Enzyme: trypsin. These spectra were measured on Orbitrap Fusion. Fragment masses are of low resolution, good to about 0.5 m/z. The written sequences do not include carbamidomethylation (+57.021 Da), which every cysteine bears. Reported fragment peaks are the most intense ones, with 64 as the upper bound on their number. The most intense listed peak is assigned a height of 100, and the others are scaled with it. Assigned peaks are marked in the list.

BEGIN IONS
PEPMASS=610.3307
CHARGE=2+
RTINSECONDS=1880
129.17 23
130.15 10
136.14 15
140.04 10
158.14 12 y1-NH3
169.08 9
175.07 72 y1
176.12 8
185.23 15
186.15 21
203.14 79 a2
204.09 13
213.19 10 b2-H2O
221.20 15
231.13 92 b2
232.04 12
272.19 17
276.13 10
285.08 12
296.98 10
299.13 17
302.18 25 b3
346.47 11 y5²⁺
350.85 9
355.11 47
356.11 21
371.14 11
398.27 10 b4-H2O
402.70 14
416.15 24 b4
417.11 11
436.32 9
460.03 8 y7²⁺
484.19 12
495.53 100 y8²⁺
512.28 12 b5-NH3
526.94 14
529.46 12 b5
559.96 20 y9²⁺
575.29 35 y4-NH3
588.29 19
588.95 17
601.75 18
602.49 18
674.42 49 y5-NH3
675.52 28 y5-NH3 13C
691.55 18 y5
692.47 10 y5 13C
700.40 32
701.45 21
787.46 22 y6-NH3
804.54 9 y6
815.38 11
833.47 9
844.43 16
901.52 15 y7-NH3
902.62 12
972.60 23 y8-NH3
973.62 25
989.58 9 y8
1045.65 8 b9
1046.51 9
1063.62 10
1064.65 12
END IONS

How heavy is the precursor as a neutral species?
(m/z − 1.00728) × 2 = 1218.647 Da.

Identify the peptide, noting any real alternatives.
TEANIVNFRR
Assignment confidence: near certain, 99%
Alternative assignments: none

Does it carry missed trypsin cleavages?
1 found, after R9.

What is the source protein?
Leucine--tRNA ligase (leuS, A0R7H5), residues 131 to 140.

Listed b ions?
b2, b3, b4, b5 and b9.